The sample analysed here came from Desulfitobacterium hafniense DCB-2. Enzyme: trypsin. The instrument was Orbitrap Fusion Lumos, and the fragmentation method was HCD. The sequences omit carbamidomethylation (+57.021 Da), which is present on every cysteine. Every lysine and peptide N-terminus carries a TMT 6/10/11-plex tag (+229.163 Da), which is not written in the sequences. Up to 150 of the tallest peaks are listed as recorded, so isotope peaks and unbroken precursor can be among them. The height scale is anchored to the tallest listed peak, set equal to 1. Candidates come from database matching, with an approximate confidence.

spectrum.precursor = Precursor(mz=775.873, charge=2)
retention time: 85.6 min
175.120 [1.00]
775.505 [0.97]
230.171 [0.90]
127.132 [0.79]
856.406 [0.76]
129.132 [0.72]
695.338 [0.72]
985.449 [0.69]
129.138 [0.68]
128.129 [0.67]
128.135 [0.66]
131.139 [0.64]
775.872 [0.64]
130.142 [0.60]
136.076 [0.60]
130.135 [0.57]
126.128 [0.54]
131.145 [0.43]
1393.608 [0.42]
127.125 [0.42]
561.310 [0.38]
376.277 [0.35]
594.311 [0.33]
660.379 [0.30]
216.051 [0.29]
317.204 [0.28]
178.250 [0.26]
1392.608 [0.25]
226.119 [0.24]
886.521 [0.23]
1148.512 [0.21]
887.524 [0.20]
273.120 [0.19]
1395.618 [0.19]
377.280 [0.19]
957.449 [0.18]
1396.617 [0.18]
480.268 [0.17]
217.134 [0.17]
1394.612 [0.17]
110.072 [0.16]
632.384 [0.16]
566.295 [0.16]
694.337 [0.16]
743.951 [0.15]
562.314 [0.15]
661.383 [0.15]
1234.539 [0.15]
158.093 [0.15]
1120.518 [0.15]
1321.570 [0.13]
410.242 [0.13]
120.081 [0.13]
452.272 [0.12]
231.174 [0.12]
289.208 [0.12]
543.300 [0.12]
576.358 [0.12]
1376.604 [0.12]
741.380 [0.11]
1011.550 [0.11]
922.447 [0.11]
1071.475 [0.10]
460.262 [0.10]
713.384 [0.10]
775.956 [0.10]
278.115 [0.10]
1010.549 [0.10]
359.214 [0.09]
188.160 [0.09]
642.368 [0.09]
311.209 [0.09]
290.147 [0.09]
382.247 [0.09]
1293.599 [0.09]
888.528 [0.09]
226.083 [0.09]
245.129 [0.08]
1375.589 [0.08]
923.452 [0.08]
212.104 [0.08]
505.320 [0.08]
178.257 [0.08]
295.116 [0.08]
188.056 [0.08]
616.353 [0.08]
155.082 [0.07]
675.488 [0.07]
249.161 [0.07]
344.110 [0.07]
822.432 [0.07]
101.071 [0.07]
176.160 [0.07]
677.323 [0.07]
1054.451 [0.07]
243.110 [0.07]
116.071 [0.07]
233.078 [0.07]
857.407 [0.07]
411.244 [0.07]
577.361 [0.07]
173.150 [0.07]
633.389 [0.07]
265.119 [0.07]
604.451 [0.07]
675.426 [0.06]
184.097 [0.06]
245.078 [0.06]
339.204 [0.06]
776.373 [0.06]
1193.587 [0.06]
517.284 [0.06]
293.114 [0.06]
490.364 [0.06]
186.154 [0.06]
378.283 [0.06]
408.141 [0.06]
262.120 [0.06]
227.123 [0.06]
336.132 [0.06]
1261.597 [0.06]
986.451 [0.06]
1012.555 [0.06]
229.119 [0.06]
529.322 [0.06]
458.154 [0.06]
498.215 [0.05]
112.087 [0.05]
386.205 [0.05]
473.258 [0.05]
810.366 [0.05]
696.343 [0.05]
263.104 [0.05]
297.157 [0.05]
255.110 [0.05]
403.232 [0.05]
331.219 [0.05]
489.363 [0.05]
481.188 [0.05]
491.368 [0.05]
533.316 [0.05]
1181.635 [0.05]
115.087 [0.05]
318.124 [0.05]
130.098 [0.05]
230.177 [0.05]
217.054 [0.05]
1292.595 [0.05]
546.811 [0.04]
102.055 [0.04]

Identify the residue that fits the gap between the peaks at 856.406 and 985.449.
The peaks are 129.043 apart, matching glutamate (E) with residue mass 129.043.

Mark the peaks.
  175.120 y1 +R
  290.147 y2 +D
  403.232 y3 +I
  566.295 y4 +Y
  695.338 y5 +E
  810.366 y6 +D
  1071.475 y8 +NF
  1234.539 y9 +Y
  317.204 b1 +S
  480.268 b2 +Y
  594.311 b3 +N
  741.380 b4 +F
  856.406 b5 +D
  985.449 b6 +E
  1148.512 b7 +Y
  1261.597 b8 +I
  158.093 y1-NH3
  273.120 y2-NH3
  386.205 y3-NH3
  677.323 y5-H2O
  1054.451 y8-NH3
  289.208 a1
  452.272 a2
  713.384 a4
  957.449 a6
  1120.518 a7
  775.872 p^2+
  229.119 internal-ID
  245.078 internal-DE
  262.120 internal-NF
  263.104 internal-FD
  265.119 internal-EY-CO
  278.115 internal-YN
  293.114 internal-EY
  408.141 internal-DEY
  102.055 imm E
  112.087 imm R-NH3
  120.081 imm F
  136.076 imm Y
  230.171 cleaved tag
  126.128 reporter
  127.125 reporter
  127.132 reporter
  128.129 reporter
  128.135 reporter
  129.132 reporter
  129.138 reporter
  130.135 reporter
  130.142 reporter
  131.139 reporter
  131.145 reporter
  231.174 cleaved tag iso1
  696.343 y5 iso1
  776.373 p^2+ iso1
  857.407 b5 iso1
  986.451 b6 iso1

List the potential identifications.
SYNFDEYIDR
Assignment confidence: 99%